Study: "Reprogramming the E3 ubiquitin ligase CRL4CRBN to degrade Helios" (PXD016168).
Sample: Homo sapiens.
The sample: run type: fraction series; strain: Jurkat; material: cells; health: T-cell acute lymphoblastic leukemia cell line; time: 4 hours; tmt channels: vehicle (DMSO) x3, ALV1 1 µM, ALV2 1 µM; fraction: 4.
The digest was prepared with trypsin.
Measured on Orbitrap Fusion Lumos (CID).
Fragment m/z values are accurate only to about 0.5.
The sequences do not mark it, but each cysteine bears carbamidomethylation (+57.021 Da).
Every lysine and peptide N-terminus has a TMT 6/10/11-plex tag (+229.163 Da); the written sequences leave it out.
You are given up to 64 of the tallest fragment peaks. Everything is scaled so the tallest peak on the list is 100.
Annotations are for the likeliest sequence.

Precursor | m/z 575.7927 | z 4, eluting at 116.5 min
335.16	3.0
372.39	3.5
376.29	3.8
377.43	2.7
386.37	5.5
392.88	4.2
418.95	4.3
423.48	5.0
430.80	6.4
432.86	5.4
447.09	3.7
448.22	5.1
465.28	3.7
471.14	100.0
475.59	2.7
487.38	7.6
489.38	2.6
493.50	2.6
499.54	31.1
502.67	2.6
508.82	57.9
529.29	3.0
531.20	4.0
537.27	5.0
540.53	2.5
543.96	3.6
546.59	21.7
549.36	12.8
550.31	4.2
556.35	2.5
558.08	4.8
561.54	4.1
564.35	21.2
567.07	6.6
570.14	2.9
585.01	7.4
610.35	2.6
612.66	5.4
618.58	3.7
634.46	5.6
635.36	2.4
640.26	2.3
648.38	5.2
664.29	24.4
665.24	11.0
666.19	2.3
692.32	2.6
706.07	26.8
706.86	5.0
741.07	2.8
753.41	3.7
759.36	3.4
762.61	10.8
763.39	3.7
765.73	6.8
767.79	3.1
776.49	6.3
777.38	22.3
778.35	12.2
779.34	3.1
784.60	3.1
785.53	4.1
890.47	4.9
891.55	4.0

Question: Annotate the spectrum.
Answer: {"y2 +CR": 335.16, "y3 +L": 448.22, "y4 +T": 549.36, "y5 +D": 664.29, "y6 +L": 777.38, "y7 +I": 890.47, "b10 2+": 706.07, "b10 3+": 471.14, "b11 2+ +I": 762.61, "b11 3+": 508.82, "b12 3+ +L": 546.59, "y6-H2O": 759.36, "b3-H2O": 529.29, "y4 13C": 550.31, "y5 13C": 665.24, "y6 13C": 778.35}

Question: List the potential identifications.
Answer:
1. GLFSHMQQHDILDTLCR | 99%

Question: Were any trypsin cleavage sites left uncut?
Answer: No missed sites.